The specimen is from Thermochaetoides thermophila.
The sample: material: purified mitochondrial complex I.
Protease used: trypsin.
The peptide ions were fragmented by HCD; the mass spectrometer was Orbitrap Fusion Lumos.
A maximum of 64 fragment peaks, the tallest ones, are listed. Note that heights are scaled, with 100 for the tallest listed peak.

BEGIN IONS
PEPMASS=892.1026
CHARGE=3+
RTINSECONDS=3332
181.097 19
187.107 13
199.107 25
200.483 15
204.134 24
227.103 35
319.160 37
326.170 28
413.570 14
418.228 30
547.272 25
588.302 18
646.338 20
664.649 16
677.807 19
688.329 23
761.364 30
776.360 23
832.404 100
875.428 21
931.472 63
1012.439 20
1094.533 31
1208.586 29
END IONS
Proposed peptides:
#1 GTFPEVYVPTVFENYVADVEVDGK: 90%
Mods: none | Elemental formula: C124H180N26O40 | Precursor mass error: +0.4 ppm | Share of listed intensity explained: 88% | Bond coverage: 10 of 23 | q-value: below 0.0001 | Precursor neutral mass: 2673.286 Da | Residues the ladder does not order: G1-E13, G23-K24
Matched peaks: int(PT-H2O) = 181.097 | y2-NH3+ = 187.107 | int(PT) = 199.107 | y2+ = 204.134 | int(PE) = 227.103 | y3+ = 319.160 | int(PEV) = 326.170 | y4+ = 418.228 | y5+ = 547.272 | int(PEVYV) = 588.302 | y6+ = 646.338 | int(PTVFEN) = 688.329 | y7+ = 761.364 | b7-H2O+ = 776.360 | y8+ = 832.404 | b8-H2O+ = 875.428 | y9+ = 931.472 | y10+ = 1094.533 | y11+ = 1208.586